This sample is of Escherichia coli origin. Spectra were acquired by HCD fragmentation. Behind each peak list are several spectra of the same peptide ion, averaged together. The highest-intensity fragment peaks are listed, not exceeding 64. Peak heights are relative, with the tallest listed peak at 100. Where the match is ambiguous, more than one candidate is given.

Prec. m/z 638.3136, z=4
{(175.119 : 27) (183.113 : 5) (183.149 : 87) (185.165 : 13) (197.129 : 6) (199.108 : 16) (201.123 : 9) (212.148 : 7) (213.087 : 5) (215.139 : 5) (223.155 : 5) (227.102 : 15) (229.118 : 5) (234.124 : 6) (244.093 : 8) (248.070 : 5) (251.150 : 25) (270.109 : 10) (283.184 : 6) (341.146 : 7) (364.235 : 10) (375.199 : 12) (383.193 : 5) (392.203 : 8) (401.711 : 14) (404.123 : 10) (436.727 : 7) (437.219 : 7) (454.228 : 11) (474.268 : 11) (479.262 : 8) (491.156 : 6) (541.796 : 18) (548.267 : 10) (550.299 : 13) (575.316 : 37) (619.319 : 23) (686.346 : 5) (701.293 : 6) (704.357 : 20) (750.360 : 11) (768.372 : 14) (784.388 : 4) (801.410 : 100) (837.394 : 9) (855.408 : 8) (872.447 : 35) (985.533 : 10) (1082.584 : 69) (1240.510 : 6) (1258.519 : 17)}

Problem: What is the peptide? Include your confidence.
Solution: IHLDASMSC[Carbamidomethyl]AGDPIPLAPETVAER
How sure: 0.99

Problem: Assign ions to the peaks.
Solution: y1 at 175.12, internal TV-H2O at 183.11, internal PE-CO at 199.11, internal TV at 201.12, internal DP at 213.09, a2 at 223.16, internal PE at 227.10, internal LD at 229.12, internal AGD at 244.09, internal SC[Carbamidomethyl] at 248.07, b2 at 251.15, internal GDP at 270.11, internal AGDP at 341.15, b3 at 364.24, y3 at 375.20, internal GDPI at 383.19, y7-H2O(2+) at 392.20, internal C[Carbamidomethyl]AGD at 404.12, y8(2+) at 436.73, internal HLDA at 437.22, y4 at 474.27, b4 at 479.26, y10(2+) at 541.80, b5 at 550.30, y5 at 575.32, b6-H2O at 619.32, y6-H2O at 686.35, y6 at 704.36, b7-H2O at 750.36, b7 at 768.37, y7-NH3 at 784.39, y7 at 801.41, b8-H2O at 837.39, b8 at 855.41, y8 at 872.45, y9 at 985.53, y10 at 1082.58, b12-H2O at 1240.51, b12 at 1258.52

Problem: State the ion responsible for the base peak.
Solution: m/z 801.410 = y7; the last 7 residues (PETVAER), charge 1+.